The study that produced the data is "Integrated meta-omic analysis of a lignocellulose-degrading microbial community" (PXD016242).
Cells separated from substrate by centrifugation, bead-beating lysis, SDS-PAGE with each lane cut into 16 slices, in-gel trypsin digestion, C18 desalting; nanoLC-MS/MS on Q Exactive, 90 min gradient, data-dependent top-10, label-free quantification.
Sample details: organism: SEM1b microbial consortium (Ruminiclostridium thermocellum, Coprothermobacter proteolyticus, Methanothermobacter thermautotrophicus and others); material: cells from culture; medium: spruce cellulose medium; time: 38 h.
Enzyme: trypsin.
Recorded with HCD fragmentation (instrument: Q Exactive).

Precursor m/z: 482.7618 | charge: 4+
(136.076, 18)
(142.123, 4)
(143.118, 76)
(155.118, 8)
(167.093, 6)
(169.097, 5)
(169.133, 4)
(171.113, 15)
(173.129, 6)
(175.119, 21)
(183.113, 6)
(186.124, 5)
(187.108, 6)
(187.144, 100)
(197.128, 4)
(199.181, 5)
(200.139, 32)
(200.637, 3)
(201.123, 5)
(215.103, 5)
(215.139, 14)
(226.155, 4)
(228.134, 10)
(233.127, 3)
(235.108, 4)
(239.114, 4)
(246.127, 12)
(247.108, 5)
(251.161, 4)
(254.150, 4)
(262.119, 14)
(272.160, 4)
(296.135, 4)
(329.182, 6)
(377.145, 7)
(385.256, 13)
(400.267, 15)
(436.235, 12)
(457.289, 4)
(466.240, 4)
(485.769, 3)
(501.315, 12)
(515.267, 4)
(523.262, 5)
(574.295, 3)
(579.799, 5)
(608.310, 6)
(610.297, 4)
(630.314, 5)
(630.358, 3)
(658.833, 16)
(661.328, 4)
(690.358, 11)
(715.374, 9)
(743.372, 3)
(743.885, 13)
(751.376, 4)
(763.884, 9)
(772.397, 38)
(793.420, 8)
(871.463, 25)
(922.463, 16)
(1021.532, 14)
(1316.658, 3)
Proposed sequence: GITINITH(cam)VEYETPKR (0.75)
Assignments: 136.076 imm Y, 143.118 a2, 171.113 b2, 175.119 y1, 187.144 internal IT-CO, 197.128 internal IT-H2O, 200.139 internal IN-CO, 200.637 y3 2+, 215.139 internal IT, 226.155 internal PK, 228.134 internal IN, 251.161 y4 2+, 254.150 b3-H2O, 272.160 b3, 296.135 internal TH(cam), 329.182 internal TIN, 400.267 y3, 501.315 y4, 515.267 y12 3+, 523.262 internal NITH(cam), 608.310 y9 2+, 630.358 y5, 658.833 y10 2+, 715.374 y11 2+, 763.884 y12-NH3 2+, 772.397 y12 2+, 793.420 y6, 922.463 y7, 1021.532 y8, 1316.658 y10